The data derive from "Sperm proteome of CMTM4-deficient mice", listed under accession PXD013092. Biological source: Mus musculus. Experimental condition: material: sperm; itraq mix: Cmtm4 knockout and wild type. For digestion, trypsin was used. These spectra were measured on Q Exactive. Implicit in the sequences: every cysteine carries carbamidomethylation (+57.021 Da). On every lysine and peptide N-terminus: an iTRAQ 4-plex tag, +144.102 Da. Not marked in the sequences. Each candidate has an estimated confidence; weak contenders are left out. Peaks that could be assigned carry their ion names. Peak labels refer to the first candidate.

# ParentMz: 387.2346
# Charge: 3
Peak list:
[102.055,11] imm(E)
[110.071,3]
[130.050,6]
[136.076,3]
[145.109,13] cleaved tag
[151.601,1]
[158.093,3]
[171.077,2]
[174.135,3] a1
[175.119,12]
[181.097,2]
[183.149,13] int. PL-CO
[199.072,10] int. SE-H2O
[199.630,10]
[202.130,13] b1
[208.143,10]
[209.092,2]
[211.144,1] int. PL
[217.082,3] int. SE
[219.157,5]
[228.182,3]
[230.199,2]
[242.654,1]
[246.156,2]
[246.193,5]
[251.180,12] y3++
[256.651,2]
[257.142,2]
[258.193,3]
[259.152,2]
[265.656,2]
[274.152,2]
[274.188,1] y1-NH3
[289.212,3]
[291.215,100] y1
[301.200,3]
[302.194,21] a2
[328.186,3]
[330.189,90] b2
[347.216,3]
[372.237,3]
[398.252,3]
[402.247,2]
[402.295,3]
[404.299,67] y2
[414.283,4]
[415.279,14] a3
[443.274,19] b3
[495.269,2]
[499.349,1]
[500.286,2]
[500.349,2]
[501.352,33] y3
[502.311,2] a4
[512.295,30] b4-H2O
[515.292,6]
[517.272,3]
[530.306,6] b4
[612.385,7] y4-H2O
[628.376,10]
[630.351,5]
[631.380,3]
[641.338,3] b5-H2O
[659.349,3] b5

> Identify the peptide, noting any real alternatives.
GQISEPLK
Conf.: confident, 99%